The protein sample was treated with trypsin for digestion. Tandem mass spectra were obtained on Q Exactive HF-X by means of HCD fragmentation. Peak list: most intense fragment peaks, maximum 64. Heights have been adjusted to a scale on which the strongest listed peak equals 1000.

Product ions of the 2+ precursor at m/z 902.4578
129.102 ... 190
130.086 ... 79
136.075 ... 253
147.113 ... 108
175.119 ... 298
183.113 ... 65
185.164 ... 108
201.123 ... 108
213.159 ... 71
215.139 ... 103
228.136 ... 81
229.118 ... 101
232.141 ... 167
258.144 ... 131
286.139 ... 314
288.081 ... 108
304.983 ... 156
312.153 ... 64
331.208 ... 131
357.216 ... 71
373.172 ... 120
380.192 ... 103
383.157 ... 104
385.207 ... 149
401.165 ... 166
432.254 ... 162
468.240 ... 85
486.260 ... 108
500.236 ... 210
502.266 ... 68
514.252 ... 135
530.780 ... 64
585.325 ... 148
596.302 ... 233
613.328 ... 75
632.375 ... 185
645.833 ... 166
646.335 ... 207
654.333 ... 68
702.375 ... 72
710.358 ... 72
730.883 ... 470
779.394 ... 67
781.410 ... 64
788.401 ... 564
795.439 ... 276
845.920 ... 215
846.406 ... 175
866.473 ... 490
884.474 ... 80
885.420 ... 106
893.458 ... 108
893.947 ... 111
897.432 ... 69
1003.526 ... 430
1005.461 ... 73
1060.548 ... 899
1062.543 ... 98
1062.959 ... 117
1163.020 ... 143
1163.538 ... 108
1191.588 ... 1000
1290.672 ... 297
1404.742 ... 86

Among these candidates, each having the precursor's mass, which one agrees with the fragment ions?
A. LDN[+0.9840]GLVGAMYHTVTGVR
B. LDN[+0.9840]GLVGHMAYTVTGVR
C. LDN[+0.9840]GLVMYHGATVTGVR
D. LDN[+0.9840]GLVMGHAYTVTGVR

Best fit: D
Tally of matched b and y ions: 16 for A, 18 for B, 18 for C and 22 for D.

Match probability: 99%
Fragment annotation:
- y1, 175.119
- y3, 331.208
- y4, 432.254
- y6, 632.375
- y7, 795.439
- y8, 866.473
- y9, 1003.526
- y9++, 502.266
- y10, 1060.548
- y10++, 530.780
- y11, 1191.588
- y11++, 596.302
- y12, 1290.672
- y12++, 645.833
- y13++, 702.375
- y14++, 730.883
- y15++, 788.401
- y16++, 845.920
- b2, 229.118
- b4, 401.165
- b5, 514.252
- b6, 613.328
- y15-H2O++, 779.394
- b4-H2O, 383.157
- a2, 201.123
- a4, 373.172
- a6, 585.325
- parent-H2O++, 893.458
- parent-NH3++, 893.947
- int(LV-CO), 185.164
- int(LV), 213.159
- int(VTG), 258.144
- int(N[+0.9840]GL), 286.139
- int(DN[+0.9840]G), 288.081
- int(N[+0.9840]GLV), 385.207
- imm. Y, 136.075
- y12++ M+1, 646.335